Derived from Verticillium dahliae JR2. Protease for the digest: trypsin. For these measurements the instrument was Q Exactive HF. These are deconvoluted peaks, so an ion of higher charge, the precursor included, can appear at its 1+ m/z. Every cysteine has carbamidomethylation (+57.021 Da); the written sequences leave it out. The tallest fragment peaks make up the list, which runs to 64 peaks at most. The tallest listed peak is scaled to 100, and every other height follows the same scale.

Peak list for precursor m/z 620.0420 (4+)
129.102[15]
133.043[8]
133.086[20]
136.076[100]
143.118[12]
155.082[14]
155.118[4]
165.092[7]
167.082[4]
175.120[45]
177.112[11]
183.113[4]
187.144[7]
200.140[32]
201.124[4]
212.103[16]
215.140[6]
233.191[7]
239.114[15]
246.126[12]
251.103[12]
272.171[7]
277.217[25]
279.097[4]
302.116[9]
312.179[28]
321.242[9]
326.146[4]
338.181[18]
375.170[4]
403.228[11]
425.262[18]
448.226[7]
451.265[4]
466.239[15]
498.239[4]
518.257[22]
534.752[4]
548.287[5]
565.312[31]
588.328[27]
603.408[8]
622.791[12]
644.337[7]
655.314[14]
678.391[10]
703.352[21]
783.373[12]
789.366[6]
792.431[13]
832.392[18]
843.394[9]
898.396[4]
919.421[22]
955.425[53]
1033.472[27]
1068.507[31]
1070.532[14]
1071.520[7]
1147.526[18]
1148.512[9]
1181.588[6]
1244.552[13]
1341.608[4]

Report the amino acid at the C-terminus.
R, arginine.

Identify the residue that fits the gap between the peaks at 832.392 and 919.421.
For a gap of 87.029, the match is serine (S), with residue mass 87.032.

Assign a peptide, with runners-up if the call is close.
1. NITHVINYDYPNNSEDYIHR (confidence 99%)

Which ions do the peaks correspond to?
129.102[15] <unassigned>
133.043[8] <unassigned>
133.086[20] <unassigned>
136.076[100] <immonium Y>
143.118[12] <unassigned>
155.082[14] <unassigned>
155.118[4] <unassigned>
165.092[7] <unassigned>
167.082[4] <unassigned>
175.120[45] <y1>
177.112[11] <unassigned>
183.113[4] <unassigned>
187.144[7] <int IT-28>
200.140[32] <a2>
201.124[4] <unassigned>
212.103[16] <int PN>
215.140[6] <int IT>
233.191[7] <unassigned>
239.114[15] <int TH>
246.126[12] <unassigned>
251.103[12] <int YD-28>
272.171[7] <unassigned>
277.217[25] <unassigned>
279.097[4] <int YD>
302.116[9] <unassigned>
312.179[28] <y2>
321.242[9] <unassigned>
326.146[4] <int PNN>
338.181[18] <int THV>
375.170[4] <unassigned>
403.228[11] <unassigned>
425.262[18] <y3>
448.226[7] <b4-18>
451.265[4] <int ITHV>
466.239[15] <b4>
498.239[4] <unassigned>
518.257[22] <unassigned>
534.752[4] <unassigned>
548.287[5] <b5-17>
565.312[31] <b5>
588.328[27] <y4>
603.408[8] <unassigned>
622.791[12] <y10^2+>
644.337[7] <unassigned>
655.314[14] <unassigned>
678.391[10] <b6>
703.352[21] <y5>
783.373[12] <unassigned>
789.366[6] <unassigned>
792.431[13] <b7>
832.392[18] <y6>
843.394[9] <unassigned>
898.396[4] <unassigned>
919.421[22] <y7>
955.425[53] <unassigned>
1033.472[27] <y8>
1068.507[31] <unassigned>
1070.532[14] <b9>
1071.520[7] <unassigned>
1147.526[18] <y9>
1148.512[9] <unassigned>
1181.588[6] <unassigned>
1244.552[13] <y10>
1341.608[4] <unassigned>

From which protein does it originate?
RNA helicase (BJF96_g1874, A0A2J8EDI3), residues 454 to 473.

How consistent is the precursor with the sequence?
The theoretical value, m/z 620.0425, yields a relative error of -0.7 ppm.

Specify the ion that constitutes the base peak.
m/z 136.076 is assigned as immonium Y, that is, the immonium ion of tyrosine.

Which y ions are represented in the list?
y1, y2, y3, y4, y5, y6, y7, y8, y9 and y10.